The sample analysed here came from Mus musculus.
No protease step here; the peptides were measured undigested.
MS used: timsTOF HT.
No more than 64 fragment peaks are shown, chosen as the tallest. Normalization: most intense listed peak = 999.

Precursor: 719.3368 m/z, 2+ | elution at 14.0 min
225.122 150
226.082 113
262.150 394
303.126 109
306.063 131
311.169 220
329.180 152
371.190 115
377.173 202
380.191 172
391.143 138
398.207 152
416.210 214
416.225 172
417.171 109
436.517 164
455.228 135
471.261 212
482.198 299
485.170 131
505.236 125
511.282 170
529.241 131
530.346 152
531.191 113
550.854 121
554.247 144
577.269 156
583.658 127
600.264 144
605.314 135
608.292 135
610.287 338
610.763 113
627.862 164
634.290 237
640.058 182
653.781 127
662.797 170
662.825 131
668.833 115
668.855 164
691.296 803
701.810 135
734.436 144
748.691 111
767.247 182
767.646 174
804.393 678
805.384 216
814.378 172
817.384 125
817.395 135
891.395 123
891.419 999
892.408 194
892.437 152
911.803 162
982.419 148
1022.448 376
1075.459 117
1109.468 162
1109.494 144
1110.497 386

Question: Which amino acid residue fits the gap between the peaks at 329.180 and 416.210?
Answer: Observed difference: 87.030. Matching residue: serine (S). Residue mass: 87.032.

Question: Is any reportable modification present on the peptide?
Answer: The answer is no.

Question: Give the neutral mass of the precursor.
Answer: Neutral mass: 1436.659 Da; formula: (m/z − 1.00728) × 2.

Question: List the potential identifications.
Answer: LSQSMSIDAQDSR (confidence 99%)

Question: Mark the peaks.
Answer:
891.419  y8+
691.296  y6+
804.393  y7+
262.150  y2+
1022.448  y9+
634.290  b6+
311.169  b3-H2O+
416.210  b4+
377.173  y3+
662.797  y12++
329.180  b3+
398.207  b4-H2O+
1109.494  y10+
529.241  b5-H2O+
653.781  y12-H2O++
505.236  y4+
610.763  y11-NH3++